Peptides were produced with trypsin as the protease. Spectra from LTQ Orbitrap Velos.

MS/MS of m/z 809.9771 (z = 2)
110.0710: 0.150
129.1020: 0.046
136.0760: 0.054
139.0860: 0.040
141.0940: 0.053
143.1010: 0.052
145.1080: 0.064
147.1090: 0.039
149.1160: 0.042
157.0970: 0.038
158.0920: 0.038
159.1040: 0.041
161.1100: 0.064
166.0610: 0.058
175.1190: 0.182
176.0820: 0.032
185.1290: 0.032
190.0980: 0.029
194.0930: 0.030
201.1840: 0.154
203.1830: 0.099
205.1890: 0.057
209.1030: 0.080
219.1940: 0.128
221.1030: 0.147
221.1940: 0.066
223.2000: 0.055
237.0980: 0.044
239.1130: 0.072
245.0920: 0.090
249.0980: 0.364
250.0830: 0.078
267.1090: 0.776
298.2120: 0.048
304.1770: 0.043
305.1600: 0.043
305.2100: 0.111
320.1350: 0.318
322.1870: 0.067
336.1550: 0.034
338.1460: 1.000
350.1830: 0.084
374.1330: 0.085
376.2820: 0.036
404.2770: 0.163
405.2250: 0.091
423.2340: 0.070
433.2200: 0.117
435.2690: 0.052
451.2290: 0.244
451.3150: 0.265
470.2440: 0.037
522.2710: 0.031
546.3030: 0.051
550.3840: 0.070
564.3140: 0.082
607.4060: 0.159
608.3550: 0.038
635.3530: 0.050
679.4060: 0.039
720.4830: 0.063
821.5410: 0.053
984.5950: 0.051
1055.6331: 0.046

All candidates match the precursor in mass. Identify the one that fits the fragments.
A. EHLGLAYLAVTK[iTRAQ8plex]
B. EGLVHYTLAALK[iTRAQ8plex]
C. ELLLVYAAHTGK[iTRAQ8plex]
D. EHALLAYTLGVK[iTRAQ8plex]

Which one? D, EHALLAYTLGVK[iTRAQ8plex].

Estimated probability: 0.99
Marked peaks:
451.3150	y1
550.3840	y2
607.4060	y3
720.4830	y4
821.5410	y5
984.5950	y6
1055.6331	y7
267.1090	b2
338.1460	b3
451.2290	b4
564.3140	b5
635.3530	b6
249.0980	b2-H2O
320.1350	b3-H2O
433.2200	b4-H2O
546.3030	b5-H2O
239.1130	a2
423.2340	a4
129.1020	GV-CO internal
157.0970	GV internal
185.1290	AL internal
209.1030	HA internal
298.2120	ALL internal
322.1870	HAL internal
336.1550	AYT internal
435.2690	HALL internal
110.0710	imm. H
136.0760	imm. Y
305.2100	cleaved tag